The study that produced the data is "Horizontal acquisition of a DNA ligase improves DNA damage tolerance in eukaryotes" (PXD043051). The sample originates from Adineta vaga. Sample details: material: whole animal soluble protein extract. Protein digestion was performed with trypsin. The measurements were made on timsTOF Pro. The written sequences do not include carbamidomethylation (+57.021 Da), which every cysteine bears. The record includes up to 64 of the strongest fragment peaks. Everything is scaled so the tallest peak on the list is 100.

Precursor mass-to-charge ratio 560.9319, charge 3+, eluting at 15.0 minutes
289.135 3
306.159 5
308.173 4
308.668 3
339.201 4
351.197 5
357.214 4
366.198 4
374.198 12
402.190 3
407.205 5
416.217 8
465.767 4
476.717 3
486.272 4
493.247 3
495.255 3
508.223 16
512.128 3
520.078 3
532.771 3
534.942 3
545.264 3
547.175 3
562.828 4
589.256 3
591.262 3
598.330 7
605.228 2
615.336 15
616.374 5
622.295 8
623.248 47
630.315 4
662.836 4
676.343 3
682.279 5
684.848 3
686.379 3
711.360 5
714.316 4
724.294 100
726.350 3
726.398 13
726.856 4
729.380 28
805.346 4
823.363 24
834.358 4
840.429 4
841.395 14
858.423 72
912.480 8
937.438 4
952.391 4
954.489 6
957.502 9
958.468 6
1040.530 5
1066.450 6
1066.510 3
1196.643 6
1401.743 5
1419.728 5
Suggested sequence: VHHLQNEVTDSDMR
Probability correct: 0.99
PTMs: none | Formula: C68H109N23O25S | Theoretical neutral mass: 1679.7686 Da | Precursor error: +3.2 ppm | Explained intensity: 68% | Bond coverage: 8 of 13 | Residues the ladder does not order: V1-H3, L4-Q5, S11-D12, M13-R14
Fragment annotation: 306.159 y2 | 508.223 y4 | 623.248 y5 | 724.294 y6 | 823.363 y7 | 952.391 y8 | 1066.450 y9 | 374.198 b3 | 615.336 b5 | 308.173 b5++ | 729.380 b6 | 858.423 b7 | 957.502 b8 | 289.135 y2-NH3 | 605.228 y5-H2O | 805.346 y7-H2O | 714.316 y12-NH3++ | 711.360 b6-H2O | 841.395 b7-NH3 | 1040.530 b9-H2O | 622.295 b11-NH3++